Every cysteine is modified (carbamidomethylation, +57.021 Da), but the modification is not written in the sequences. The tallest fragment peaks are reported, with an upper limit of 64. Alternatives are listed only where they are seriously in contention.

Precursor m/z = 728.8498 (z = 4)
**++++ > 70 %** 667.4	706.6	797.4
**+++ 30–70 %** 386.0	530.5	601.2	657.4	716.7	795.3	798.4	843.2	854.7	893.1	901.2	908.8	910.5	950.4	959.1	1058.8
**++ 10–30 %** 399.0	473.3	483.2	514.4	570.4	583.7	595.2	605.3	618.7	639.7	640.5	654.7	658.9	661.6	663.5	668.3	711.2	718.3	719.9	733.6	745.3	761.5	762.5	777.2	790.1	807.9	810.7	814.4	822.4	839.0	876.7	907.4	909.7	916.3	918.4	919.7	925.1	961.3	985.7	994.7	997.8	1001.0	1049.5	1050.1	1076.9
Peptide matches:
1. AVDLADLVGAAPAELTAAS[Phospho]S[Phospho]KLSAGSGPGR	long shot
2. AVDLADLVGAAPAELTAAS[Phospho]SKLS[Phospho]AGSGPGR	long shot
3. AVDLADLVGAAPAELTAASS[Phospho]KLS[Phospho]AGSGPGR	long shot
4. AVDLADLVGAAPAELT[Phospho]AAS[Phospho]SKLSAGSGPGR	long shot
Fragment matches (first sequence):
797.4  b8
959.1  y19^2+
908.8  b19^2+
601.2  y7
1058.8  y22^2+
854.7  b9
798.4  b8 iso1
910.5  y18^2+
530.5  y6
386.0  y4
994.7  y20^2+
810.7  y16^2+
761.5  y16-H3PO4^2+
473.3  y5
790.1  b17^2+

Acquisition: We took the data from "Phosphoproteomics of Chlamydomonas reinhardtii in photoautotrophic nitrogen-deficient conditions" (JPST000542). Experimental condition: organism: Chlamydomonas reinhardtii; material: cells; genotype: tar1-1 mutant; medium: photoautotrophic, nitrogen-deficient, air with 5% CO2. Proteins were subjected to digestion with trypsin. Spectra were acquired on LTQ Orbitrap. Fragment masses are of low resolution, good to about 0.5 m/z.